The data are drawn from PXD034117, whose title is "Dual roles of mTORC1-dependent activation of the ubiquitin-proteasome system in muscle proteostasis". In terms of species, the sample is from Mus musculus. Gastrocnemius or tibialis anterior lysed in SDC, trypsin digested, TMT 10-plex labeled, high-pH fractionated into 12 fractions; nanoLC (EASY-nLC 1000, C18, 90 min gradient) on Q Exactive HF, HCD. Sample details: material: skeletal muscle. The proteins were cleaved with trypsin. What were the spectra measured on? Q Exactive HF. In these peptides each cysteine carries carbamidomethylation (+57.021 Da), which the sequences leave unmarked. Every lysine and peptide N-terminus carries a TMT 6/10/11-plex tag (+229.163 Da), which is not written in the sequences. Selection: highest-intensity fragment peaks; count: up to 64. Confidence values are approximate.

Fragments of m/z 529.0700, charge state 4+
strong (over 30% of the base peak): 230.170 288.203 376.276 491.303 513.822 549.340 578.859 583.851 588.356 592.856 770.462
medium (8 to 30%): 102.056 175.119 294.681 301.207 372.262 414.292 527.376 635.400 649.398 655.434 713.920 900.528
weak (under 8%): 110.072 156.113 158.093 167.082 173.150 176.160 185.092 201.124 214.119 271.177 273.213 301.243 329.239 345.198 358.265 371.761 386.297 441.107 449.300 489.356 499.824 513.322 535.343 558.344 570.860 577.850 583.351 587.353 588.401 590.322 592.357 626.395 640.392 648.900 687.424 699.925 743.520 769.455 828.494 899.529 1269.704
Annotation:
376.276 y1 +K
491.303 y2 +D
588.356 y3 +P
294.681 y3++
687.424 y4 +V
329.239 b1 +V
743.520 b3 +GK
372.262 b3++
449.300 b5++ +PG
513.822 b6++ +E
549.340 b7++ +A
592.856 b8++ +S
649.398 b9++ +I
713.920 b10++ +E
583.851 b8-H2O++
640.392 b9-H2O++
301.243 a1
358.265 a2
201.124 int. SI
102.056 E immonium
230.170 tag ion
Best candidate: VGKPGEASIEVPDK - high
PTMs: only the fixed ones | Elemental formula: C86[13C]12H164N19[15N]3O28 | Theoretical neutral mass: 2112.2399 Da | Share of listed intensity explained: 55% | Backbone bonds with an ion: 11 of 13 | Protein: Periaxin (Prx, O55103) | Residues: 764-777 | Organism: Mus musculus | Precursor neutral mass: 2112.251 Da